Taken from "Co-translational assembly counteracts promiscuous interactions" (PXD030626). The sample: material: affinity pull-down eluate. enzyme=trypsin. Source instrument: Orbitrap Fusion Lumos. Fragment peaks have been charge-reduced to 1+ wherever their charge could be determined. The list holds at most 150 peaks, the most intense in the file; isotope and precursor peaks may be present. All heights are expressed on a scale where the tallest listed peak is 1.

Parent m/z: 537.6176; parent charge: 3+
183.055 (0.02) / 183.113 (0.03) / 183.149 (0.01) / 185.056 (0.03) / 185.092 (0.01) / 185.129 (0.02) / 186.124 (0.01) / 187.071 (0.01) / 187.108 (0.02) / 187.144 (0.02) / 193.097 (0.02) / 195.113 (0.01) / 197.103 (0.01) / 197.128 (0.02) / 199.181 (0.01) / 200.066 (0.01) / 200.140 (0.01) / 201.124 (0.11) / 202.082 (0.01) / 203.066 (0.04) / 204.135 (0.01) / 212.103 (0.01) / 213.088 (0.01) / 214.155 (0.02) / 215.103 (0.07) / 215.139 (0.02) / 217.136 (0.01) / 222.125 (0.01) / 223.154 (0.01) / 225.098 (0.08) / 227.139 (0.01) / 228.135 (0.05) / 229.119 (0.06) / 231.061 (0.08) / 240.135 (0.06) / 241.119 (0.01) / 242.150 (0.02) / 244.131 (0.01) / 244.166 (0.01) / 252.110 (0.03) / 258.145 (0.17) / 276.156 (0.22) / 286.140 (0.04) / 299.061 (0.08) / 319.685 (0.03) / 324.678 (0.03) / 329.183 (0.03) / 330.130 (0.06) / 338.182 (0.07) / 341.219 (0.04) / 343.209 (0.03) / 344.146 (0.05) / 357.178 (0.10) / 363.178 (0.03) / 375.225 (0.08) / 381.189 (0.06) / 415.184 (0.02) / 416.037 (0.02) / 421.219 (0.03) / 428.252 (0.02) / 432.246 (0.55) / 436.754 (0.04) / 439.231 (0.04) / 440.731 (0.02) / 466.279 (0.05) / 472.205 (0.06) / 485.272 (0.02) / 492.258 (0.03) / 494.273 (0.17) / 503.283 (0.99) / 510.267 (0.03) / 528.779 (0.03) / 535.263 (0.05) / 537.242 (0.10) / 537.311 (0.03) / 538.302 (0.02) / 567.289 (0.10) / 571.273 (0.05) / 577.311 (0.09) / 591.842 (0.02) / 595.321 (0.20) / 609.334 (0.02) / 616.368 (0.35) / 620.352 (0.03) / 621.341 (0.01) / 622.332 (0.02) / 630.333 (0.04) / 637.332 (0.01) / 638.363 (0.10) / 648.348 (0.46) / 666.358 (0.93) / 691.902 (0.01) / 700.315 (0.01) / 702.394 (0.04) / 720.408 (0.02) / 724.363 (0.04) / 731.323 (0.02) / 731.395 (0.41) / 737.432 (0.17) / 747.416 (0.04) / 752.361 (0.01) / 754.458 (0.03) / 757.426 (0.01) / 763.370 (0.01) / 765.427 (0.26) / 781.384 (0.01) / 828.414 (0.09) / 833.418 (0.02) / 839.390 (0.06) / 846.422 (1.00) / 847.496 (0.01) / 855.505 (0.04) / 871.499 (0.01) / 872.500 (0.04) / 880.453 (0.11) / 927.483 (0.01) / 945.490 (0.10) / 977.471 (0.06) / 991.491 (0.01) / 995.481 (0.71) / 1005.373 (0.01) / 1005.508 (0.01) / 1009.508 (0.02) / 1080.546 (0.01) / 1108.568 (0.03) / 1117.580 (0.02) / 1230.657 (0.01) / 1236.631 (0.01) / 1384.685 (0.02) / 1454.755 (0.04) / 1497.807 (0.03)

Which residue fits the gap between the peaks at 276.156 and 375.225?
The residue matching the gap of 99.069 is valine (V), residue mass 99.068.

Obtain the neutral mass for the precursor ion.
1609.831 Da, where the mass equals 3 times (m/z − 1.00728).

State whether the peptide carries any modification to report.
Negative.

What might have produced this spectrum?
GVSHLTAVDDLAGVEK (0.99)

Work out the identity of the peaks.
185.13 int LA, 187.11 int VS, 187.14 int LT-CO, 197.10 int SH-CO, 197.13 int LT-H2O, 201.12 int DL-CO, 203.07 int DD-CO, 215.10 int VD, 215.14 int LT, 225.10 int SH, 228.14 int AGV, 229.12 int DL, 231.06 int DD, 242.15 int LAG, 244.13 b3, 258.15 y2-H2O, 276.16 y2, 286.14 int AVD, 324.68 b7-H2O 2+, 330.13 int VDD, 338.18 int SHL, 341.22 int LAGV, 344.15 int DDL, 357.18 int DLAG, 363.18 b4-H2O, 375.23 y3, 381.19 b4, 415.18 int DDLA, 432.25 y4, 439.23 int SHLT, 440.73 b9 2+, 466.28 a5, 485.27 y5-H2O, 494.27 b5, 503.28 y5, 577.31 b6-H2O, 595.32 b6, 616.37 y6, 638.36 a7, 648.35 b7-H2O, 666.36 b7, 731.40 y7, 737.43 a8, 747.42 b8-H2O, 765.43 b8, 828.41 y8-H2O, 846.42 y8, 880.45 b9, 927.48 y9-H2O, 945.49 y9, 977.47 b10-H2O, 995.48 b10, 1108.57 b11, 1117.58 y11, 1230.66 y12, 1236.63 b13, 1454.76 y14